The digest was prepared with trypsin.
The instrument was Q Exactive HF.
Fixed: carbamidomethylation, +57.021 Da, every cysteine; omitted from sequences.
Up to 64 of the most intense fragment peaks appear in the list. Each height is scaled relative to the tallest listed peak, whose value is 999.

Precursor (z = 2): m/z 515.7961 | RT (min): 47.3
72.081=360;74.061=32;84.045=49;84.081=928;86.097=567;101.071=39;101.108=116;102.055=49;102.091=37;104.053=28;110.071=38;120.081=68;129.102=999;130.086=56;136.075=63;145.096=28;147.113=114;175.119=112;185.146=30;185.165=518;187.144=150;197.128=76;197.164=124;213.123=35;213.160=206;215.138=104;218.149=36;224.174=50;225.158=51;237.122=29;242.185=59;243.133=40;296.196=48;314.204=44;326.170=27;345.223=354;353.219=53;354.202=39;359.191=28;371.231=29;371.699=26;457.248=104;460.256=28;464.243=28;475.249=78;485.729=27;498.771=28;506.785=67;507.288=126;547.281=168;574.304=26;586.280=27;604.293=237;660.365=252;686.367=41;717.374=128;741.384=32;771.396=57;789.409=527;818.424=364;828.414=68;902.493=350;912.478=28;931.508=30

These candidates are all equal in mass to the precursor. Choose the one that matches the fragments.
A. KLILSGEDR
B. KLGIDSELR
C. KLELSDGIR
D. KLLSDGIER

Choice C (KLELSDGIR). b and y ion matches: 5 for A, 4 for B, 10 for C and 4 for D.

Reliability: very high
Annotated peaks: 84.081 = immonium K-NH3 | 86.097 = immonium L/I | 789.409 = y7 | 345.223 = y3 | 902.493 = y8 | 660.365 = y6 | 547.281 = y5 | 507.288 = parent-NH3++ | 101.108 = a1 | 175.119 = y1 | 506.785 = parent-H2O++ | 242.185 = b2 | 771.396 = y7-H2O | 353.219 = b3-H2O | 225.158 = b2-NH3 | 224.174 = b2-H2O | 84.045 = immonium E-H2O | 102.055 = immonium E | 686.367 = b6 | 354.202 = b3-NH3 | 371.231 = b3 | 460.256 = y4
Probable co-eluting peptide: VLTIEEQAK, 2+, precursor 515.79. Ions: 147.113 = y1 | 213.160 = b2 | 218.149 = y2 | 314.204 = b3 | 475.249 = y4 | 604.293 = y5 | 717.374 = y6 | 818.424 = y7 | 931.508 = y8